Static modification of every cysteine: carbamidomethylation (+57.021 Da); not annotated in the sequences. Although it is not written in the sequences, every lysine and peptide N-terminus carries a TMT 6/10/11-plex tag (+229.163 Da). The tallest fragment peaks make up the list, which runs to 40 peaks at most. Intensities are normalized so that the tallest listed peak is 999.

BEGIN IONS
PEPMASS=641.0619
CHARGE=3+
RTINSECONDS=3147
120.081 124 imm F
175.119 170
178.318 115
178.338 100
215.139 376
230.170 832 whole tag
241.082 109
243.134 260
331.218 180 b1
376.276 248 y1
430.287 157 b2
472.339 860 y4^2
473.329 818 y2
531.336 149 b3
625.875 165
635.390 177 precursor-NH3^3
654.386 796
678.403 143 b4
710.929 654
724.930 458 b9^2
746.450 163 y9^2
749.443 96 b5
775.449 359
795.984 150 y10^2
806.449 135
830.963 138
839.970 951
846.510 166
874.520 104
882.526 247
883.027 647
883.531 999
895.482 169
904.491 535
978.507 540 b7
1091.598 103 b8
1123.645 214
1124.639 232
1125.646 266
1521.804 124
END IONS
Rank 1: TVTFANDLKPK 99%
PTMs: only the fixed ones; Precursor error: -0.7 ppm; Cleavages seen: 9 of 10; Source protein: Inhibitor of nuclear factor kappa-B kinase-interacting protein (IKBIP, Q70UQ0); Species: Homo sapiens; Measured neutral mass: 1920.164 Da

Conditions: Taxonomy: Homo sapiens. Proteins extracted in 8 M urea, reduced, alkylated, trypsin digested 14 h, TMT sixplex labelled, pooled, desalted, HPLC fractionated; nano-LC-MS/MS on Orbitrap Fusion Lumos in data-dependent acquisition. Recorded for this sample: material: cultured cells. Protease for the digest: trypsin. MS2 spectra: HCD, acquired on Orbitrap Fusion Lumos.